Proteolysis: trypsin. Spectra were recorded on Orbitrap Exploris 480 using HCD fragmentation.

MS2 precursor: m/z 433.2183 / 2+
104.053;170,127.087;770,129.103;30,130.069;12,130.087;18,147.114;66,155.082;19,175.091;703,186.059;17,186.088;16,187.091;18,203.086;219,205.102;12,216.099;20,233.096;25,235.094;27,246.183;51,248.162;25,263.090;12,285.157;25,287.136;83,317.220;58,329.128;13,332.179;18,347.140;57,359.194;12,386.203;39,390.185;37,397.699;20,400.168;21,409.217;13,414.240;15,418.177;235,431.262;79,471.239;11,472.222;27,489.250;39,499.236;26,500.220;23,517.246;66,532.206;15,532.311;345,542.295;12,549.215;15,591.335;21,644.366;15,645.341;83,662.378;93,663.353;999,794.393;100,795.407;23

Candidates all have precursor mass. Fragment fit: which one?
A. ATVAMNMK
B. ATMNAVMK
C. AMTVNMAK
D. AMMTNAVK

Option D: AMMTNAVK.

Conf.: 0.99
Assigned peaks: 104.05 = imm. M, 129.10 = y1-H2O, 130.09 = y1-NH3, 147.11 = y1, 175.09 = a2, 186.09 = int NA, 203.09 = b2, 205.10 = int MT-CO, 216.10 = int TN, 233.10 = int MT, 235.09 = int MM-CO, 246.18 = y2, 263.09 = int MM, 285.16 = int NAV, 287.14 = int TNA, 317.22 = y3, 329.13 = int MTN-H2O, 332.18 = y6^2, 347.14 = int MTN, 386.20 = int TNAV, 397.70 = y7^2, 414.24 = y4-NH3, 418.18 = int MTNA, 431.26 = y4, 532.31 = y5, 549.22 = b5, 645.34 = y6-H2O, 663.35 = y6, 794.39 = y7